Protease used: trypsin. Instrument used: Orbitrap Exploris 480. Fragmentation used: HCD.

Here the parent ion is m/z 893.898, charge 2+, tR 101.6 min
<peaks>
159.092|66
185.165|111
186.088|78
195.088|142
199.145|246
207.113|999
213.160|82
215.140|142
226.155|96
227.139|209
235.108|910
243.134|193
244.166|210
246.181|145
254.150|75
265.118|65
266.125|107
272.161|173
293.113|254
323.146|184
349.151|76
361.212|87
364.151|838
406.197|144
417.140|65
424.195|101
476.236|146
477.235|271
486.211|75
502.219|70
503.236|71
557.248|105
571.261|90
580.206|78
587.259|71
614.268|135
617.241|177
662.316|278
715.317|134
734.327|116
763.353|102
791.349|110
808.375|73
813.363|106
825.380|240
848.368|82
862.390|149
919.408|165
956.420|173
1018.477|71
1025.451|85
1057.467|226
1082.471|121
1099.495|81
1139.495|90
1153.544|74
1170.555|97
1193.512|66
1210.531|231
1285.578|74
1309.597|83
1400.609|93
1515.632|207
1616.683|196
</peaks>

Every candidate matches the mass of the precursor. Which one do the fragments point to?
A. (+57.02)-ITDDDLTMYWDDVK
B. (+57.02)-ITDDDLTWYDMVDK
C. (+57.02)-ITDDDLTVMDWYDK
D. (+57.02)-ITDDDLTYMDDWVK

Answer A: (+57.02)-ITDDDLTMYWDDVK. The b and y ions that match come to 15 for A, 11 for B, 10 for C and 12 for D.

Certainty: good, 85%
Identified fragments:
159.092 → imm. W
244.166 → a2
246.181 → y2
254.150 → b2-H2O
272.161 → b2
361.212 → y3
417.140 → internal WDD
476.236 → y4
502.219 → b4
580.206 → internal YWDD
617.241 → b5
662.316 → y5
813.363 → b7-H2O
825.380 → y6
956.420 → y7
1057.467 → y8
1170.555 → y9
1285.578 → y10
1400.609 → y11
1515.632 → y12
1616.683 → y13